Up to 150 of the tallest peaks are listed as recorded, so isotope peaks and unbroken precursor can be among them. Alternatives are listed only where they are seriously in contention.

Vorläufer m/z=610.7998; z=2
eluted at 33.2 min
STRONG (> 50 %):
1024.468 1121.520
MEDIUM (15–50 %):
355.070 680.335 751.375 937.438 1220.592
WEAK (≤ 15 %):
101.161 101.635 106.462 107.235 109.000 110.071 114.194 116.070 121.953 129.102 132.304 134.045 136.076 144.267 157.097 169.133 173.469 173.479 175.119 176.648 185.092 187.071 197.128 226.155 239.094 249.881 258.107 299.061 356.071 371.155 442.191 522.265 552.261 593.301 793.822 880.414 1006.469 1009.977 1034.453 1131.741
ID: VPSGEASAAFER [confident, 99%]
Molecular formula: C52H81N15O19 | Matched intensity: 80% | Bond coverage: 9 of 11 | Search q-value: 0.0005 | Protein: TNFAIP3-interacting protein 1 (TNIP1, Q15025) | Taxon: Homo sapiens
Identified fragments:
m/z 175.119: y1
m/z 522.265: y4
m/z 593.301: y5
m/z 680.335: y6
m/z 751.375: y7
m/z 880.414: y8
m/z 937.438: y9
m/z 1024.468: y10
m/z 1121.520: y11
m/z 197.128: b2
m/z 552.261: y11-H2O++
m/z 169.133: a2
m/z 1220.592: precursor
m/z 157.097: int. PS-CO
m/z 185.092: int. PS
m/z 187.071: int. GE
m/z 258.107: int. GEA
m/z 371.155: int. PSGE
m/z 442.191: int. PSGEA

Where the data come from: The sample was prepared from Homo sapiens. Sample conditions: material: B lymphoblastoid cells (EBV-transformed), HLA-DQ8 immunopurified peptides; extract: anti-HLA-DQ immunoaffinity, acid elution. The spectra come from peptides that were not subjected to protease digestion. Note that the instrument was Orbitrap Fusion.